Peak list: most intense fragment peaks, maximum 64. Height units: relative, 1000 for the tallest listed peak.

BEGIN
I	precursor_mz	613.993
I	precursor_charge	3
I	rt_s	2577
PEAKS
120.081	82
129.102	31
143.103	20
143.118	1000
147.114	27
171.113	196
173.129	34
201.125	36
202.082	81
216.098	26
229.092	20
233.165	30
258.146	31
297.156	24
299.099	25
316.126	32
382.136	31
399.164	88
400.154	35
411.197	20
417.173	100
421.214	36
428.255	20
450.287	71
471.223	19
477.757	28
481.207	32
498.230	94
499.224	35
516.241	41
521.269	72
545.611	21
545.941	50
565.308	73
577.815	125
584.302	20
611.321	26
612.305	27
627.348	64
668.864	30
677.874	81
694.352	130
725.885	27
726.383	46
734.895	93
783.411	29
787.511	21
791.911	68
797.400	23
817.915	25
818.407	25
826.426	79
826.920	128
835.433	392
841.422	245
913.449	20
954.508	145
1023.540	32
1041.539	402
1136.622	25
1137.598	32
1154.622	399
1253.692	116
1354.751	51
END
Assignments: 147.114 (y1 +K); 450.287 (y3 +RF); 565.308 (y4 +D); 694.352 (y5 +E); 841.422 (y6 +F); 421.214 (y6++); 954.508 (y7 +L); 477.757 (y7++); 1041.539 (y8 +S); 521.269 (y8++); 1154.622 (y9 +L); 577.815 (y9++); 1253.692 (y10 +V); 627.348 (y10++); 1354.751 (y11 +T); 677.874 (y11++); 734.895 (y12++ +N); 791.911 (y13++ +N); 835.433 (y14++ +S); 171.113 (b2 +GI); 258.146 (b3 +S); 129.102 (y1-H2O); 1136.622 (y9-H2O); 1137.598 (y9-NH3); 668.864 (y11-H2O++); 725.885 (y12-H2O++); 726.383 (y12-NH3++); 783.411 (y13-NH3++); 826.426 (y14-H2O++); 826.920 (y14-NH3++); 143.118 (a2); 173.129 (internal IS-CO); 201.125 (internal IS); 202.082 (internal SN); 216.098 (internal NT); 229.092 (internal NN); 316.126 (internal SNN); 417.173 (internal SNNT); 120.081 (imm. F)
Assignment: GISNNTVLSLFEDRFK (confident)
Share of listed intensity explained: 85%; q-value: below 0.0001; Species: Cellulophaga lytica

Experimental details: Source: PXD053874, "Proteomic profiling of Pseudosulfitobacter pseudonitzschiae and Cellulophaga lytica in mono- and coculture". Species in the dataset: Cellulophaga lytica and Pseudosulfitobacter pseudonitzschiae. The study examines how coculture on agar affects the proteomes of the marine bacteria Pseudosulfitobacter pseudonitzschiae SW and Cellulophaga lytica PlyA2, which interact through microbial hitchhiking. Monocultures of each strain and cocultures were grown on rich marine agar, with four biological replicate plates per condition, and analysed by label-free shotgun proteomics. The sample: material: cells from agar colonies; medium: RMAR agar (1.2% agar). Cleaved with trypsin. Instrument: Orbitrap Exploris 480; fragmentation: HCD.